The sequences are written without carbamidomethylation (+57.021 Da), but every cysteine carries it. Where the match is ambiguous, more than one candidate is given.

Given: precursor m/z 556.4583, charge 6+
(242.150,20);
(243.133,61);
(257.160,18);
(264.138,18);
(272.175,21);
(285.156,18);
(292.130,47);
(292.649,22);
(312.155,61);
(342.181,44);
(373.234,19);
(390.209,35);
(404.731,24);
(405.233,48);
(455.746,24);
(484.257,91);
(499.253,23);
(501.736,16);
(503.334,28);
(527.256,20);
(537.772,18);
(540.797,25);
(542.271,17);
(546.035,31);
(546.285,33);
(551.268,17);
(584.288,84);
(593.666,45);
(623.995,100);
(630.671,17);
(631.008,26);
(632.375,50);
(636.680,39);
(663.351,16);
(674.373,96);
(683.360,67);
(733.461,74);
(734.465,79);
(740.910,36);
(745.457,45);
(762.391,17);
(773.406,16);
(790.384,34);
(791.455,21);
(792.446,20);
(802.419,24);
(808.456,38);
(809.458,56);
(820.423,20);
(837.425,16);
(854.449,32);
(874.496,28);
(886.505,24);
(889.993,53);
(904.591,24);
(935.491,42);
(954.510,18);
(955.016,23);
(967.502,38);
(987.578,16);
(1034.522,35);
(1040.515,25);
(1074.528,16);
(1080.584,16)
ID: GALEGALGGQWIPDVPVDGHGAGVIGGGIVGHGSAR (90%)
Calculated mass: 3332.7014 Da; Bonds covered: 13 of 35; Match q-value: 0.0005; Observed mass: 3332.706 Da
Peak identities:
  242.150 b3
  264.138 y5(2+)
  285.156 y9(3+)
  292.649 y6(2+)
  312.155 int(PDV)
  342.181 y7(2+)
  390.209 y4
  455.746 y10(2+)
  484.257 y11(2+)
  499.253 b6
  540.797 y12(2+)
  584.288 y6
  623.995 y21(3+)
  683.360 y7
  837.425 y19(2+)
  935.491 y21(2+)
  967.502 y11
  1040.515 b11
  1080.584 y12

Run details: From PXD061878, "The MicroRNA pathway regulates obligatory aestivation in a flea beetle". The analysed material came from Psylliodes chrysocephalus. Proteins were proteolysed with trypsin. The instrument was Q Exactive, and the fragmentation method was HCD.